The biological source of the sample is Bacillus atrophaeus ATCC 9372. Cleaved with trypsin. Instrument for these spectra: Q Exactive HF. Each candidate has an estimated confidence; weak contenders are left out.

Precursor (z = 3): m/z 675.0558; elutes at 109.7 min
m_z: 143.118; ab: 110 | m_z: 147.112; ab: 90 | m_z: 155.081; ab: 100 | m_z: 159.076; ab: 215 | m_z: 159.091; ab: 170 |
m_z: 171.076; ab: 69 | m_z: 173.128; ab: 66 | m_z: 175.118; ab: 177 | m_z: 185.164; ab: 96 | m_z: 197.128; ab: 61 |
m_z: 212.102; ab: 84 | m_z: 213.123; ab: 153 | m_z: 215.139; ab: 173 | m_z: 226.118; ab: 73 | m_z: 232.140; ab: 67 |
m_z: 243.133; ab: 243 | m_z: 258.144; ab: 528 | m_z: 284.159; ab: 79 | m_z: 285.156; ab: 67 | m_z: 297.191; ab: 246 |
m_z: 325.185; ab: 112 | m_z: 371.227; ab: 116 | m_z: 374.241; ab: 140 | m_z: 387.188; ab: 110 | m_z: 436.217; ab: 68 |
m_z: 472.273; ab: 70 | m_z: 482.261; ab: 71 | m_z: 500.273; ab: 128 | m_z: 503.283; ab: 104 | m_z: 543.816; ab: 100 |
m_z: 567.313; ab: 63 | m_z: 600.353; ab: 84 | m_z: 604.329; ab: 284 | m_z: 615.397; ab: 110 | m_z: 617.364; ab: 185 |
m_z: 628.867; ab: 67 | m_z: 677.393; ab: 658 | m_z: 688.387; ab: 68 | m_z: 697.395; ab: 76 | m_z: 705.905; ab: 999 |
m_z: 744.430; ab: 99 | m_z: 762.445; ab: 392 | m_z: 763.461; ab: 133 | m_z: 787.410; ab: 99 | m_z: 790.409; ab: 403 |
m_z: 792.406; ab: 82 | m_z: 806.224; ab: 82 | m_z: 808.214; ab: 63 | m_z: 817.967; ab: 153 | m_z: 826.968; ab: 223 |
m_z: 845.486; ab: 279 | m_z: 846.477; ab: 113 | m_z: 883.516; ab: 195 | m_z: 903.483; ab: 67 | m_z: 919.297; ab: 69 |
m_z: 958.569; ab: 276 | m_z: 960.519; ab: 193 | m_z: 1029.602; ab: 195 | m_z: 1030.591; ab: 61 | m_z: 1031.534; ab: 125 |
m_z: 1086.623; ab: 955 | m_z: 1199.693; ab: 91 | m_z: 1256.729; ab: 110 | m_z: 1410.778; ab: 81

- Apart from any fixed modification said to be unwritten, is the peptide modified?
  No, nothing to report.

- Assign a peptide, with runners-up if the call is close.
  TGVIEIGPGIGALTEQLAKR (99%)

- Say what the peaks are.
  155.081 is GP internal, 159.076 is b2, 175.118 is y1, 197.128 is LT-18 internal, 212.102 is GPG internal, 215.139 is LT internal, 243.133 is IE internal, 258.144 is b3, 325.185 is IGPG internal, 371.227 is b4, 472.273 is a5, 482.261 is b5-18, 500.273 is b5, 543.816 is y10^2, 600.353 is y11^2, 615.397 is y5, 628.867 is y12^2, 677.393 is y13^2, 697.395 is y14-17^2, 705.905 is y14^2, 744.430 is y6, 762.445 is y15^2, 817.967 is y16-18^2, 826.968 is y16^2, 845.486 is y7, 883.516 is y17^2, 958.569 is y8, 1029.602 is y9, 1086.623 is y10, 1256.729 is y12

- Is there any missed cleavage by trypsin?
  Missed cleavage count: 1; located after K19.